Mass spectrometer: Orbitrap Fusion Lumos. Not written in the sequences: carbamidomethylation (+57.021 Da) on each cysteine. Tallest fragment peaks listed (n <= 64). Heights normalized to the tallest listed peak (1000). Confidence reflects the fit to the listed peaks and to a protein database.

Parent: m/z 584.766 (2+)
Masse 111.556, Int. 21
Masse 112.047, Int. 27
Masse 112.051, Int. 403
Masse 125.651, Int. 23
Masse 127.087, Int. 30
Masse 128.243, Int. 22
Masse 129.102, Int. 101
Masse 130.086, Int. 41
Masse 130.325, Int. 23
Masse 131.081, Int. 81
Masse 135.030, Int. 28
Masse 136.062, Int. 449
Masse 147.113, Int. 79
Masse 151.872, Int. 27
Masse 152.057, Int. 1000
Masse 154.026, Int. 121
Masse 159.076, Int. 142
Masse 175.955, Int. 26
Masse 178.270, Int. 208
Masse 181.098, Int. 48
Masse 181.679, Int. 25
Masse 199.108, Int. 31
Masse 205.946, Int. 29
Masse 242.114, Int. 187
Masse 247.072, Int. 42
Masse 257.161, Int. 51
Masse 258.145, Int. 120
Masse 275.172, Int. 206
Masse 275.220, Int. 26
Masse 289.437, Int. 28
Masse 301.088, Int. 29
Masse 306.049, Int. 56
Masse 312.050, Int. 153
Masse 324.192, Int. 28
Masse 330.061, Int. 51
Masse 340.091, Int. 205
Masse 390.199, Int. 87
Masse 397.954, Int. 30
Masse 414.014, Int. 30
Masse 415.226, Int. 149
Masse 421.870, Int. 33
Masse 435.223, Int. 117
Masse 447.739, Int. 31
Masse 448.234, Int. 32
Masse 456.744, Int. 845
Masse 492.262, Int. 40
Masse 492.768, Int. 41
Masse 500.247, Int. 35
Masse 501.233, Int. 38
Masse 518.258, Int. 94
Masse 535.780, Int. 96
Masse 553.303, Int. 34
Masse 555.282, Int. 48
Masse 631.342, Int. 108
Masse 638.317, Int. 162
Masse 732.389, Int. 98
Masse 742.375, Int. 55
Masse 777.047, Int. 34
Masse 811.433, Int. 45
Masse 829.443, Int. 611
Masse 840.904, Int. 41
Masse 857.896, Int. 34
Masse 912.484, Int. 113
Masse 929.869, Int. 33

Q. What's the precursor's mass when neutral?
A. The expression (m/z − 1.00728) × 2 evaluates to 1167.517 Da.

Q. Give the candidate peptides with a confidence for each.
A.
1. SAT[+79.9663]PTLQDQK | 99%

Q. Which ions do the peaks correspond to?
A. 129.10 (y1-H2O), 130.09 (y1-NH3), 131.08 (a2), 147.11 (y1), 159.08 (b2), 181.10 (PT-H2O internal), 199.11 (PT internal), 242.11 (b3-H3PO4), 257.16 (y2-H2O), 258.15 (y2-NH3), 275.17 (y2), 340.09 (b3), 390.20 (y3), 415.23 (y7^2+), 456.74 (y8-H3PO4^2+), 492.26 (y9-H3PO4^2+), 492.77 (y9-H3PO4^2+ isotope), 500.25 (y4-H2O), 501.23 (y4-NH3), 518.26 (y4), 535.78 (precursor-H3PO4^2+), 553.30 (b6-H3PO4), 555.28 (PTLQD internal), 631.34 (y5), 732.39 (y6), 811.43 (y7-H2O), 829.44 (y7), 912.48 (y8-H3PO4)

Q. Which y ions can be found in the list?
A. y1, y2, y3, y4, y5, y6 and y7.

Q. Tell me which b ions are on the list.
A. b2 and b3.

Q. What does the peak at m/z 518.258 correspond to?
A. It is y4 at m/z 518.258: the last 4 residues (QDQK), charge 1+.